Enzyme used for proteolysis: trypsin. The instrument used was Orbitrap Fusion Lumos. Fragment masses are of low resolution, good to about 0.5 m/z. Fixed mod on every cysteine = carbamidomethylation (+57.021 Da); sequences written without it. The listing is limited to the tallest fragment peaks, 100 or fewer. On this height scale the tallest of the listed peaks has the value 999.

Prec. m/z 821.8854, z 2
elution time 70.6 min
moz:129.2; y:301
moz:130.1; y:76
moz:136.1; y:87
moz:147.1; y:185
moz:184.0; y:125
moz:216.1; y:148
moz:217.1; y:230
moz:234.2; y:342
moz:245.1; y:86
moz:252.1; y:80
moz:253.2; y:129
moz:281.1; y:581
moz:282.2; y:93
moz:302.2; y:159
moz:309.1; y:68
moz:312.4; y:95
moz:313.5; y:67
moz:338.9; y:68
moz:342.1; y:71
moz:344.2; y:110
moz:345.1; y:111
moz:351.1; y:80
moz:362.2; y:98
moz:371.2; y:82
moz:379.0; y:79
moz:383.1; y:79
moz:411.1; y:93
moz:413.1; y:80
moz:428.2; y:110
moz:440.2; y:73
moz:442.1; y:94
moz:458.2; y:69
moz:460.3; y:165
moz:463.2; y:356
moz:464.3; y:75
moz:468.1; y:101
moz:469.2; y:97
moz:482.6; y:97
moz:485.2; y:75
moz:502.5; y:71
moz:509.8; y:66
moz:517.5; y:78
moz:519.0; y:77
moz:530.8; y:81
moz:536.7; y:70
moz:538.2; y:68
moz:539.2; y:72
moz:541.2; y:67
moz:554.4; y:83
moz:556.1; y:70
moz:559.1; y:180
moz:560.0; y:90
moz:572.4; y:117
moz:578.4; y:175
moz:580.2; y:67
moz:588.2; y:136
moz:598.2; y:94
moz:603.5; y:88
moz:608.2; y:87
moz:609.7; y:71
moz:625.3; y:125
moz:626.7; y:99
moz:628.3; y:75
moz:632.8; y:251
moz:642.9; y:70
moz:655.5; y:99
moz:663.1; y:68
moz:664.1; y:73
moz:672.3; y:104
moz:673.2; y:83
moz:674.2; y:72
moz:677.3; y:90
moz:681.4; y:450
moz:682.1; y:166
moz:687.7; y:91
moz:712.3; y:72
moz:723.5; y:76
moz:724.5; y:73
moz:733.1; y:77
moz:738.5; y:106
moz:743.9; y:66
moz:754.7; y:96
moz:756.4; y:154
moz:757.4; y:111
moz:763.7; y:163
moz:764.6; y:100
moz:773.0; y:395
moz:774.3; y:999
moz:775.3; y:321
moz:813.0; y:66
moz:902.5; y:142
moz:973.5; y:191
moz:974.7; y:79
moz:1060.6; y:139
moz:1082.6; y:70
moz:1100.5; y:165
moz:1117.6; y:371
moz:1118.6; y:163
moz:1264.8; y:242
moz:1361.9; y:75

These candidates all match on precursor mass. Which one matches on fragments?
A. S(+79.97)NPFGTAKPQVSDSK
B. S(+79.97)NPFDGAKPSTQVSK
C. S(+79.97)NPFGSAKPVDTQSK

C - S(+79.97)NPFGSAKPVDTQSK.

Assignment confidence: almost certain, 99%
Explained peaks: y1-H2O+ (129.2), y1+ (147.1), b2-H3PO4+ (184.0), y2-H2O+ (216.1), y2-NH3+ (217.1), y2+ (234.2), b3-H3PO4+ (281.1), y3-H2O+ (344.2), a3+ (351.1), y3+ (362.2), b3+ (379.0), b4-H3PO4+ (428.2), y4+ (463.2), y4+ isotope (464.3), b5-H3PO4+ (485.2), y10++ (530.8), b6-H3PO4+ (572.4), y5+ (578.4), y6+ (677.3), y13++ (681.4), y14++ (738.5), y7-H2O+ (756.4), p-H3PO4++ (773.0), y7+ (774.3), y7+ isotope (775.3), p-H2O++ (813.0), y8+ (902.5), y9+ (973.5), y10+ (1060.6), b11-H3PO4+ (1082.6), y11-NH3+ (1100.5), y11+ (1117.6), y11+ isotope (1118.6), y12+ (1264.8)